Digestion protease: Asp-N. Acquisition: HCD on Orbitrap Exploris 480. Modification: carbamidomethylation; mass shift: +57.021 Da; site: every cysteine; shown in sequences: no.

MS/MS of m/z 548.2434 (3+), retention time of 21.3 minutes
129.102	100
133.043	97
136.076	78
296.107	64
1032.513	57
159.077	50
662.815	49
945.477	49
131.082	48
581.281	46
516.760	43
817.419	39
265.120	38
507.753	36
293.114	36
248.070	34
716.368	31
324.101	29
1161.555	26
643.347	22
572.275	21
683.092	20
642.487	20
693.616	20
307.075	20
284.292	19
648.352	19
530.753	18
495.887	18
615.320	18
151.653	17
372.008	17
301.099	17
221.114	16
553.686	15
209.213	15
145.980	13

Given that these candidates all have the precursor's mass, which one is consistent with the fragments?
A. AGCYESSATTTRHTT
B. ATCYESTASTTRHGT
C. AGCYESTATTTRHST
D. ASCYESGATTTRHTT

ASCYESGATTTRHTT, labeled D. Matched b and y fragment ions: 4 for A, 0 for B, 0 for C and 11 for D.

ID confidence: 99%
Interpreted peaks: 133.043 = imm. C(cam), 136.076 = imm. Y, 296.107 = int CY-CO, 1032.513 = y10, 159.077 = b2, 662.815 = y12²⁺, 945.477 = y9, 131.082 = a2, 581.281 = y11²⁺, 516.760 = y10²⁺, 817.419 = y7, 265.120 = int YE-CO, 507.753 = y10-H2O²⁺, 293.114 = int YE, 248.070 = int SC, 716.368 = y6, 324.101 = int CY, 1161.555 = y11, 572.275 = y11-H2O²⁺, 615.320 = y5, 301.099 = b3-H2O, 221.114 = y2